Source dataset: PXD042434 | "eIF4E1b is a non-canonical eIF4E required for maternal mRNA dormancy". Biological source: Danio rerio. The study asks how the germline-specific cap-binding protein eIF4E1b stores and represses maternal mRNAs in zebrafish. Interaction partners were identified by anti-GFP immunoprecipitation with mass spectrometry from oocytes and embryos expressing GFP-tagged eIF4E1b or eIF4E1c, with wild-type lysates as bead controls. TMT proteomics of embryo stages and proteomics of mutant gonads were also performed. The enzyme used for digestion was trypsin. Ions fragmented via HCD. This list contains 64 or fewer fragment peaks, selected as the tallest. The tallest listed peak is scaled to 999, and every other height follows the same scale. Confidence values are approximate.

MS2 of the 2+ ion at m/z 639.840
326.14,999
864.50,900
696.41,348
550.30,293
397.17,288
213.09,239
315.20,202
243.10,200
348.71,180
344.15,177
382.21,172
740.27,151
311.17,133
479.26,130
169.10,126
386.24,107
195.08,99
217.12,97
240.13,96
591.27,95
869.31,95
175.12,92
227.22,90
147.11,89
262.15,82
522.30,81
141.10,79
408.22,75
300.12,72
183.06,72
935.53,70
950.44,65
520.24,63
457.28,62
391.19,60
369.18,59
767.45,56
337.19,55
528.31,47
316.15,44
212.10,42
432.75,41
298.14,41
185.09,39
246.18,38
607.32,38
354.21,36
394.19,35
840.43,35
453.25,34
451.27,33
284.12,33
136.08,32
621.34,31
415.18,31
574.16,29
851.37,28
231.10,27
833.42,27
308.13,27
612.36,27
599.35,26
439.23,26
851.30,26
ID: [Acetyl]-AETAPAPAAAAPAK, probability 0.99
Modified residues: acetylation on the N-terminus
Chemical formula: C56H91N15O19
Monoisotopic mass: 1277.6616 Da
Cleavages seen: 11 of 13
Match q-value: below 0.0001
Fragment annotation:
147.11: y1 +K
315.20: y3 +PA
386.24: y4 +A
457.28: y5 +A
528.31: y6 +A
599.35: y7 +A
696.41: y8 +P
348.71: y8²⁺
767.45: y9 +A
864.50: y10 +P
432.75: y10²⁺
935.53: y11 +A
243.10: b2 +[Acetyl]-AE
344.15: b3 +T
415.18: b4 +A
326.14: b3-H2O
397.17: b4-H2O
316.15: a3
141.10: AP-CO internal
169.10: AP internal
213.09: ET-H2O internal
231.10: ET internal
240.13: APA internal
311.17: APAA internal
337.19: APAP internal
382.21: PAAAA internal
408.22: PAPAA internal
479.26: PAPAAA internal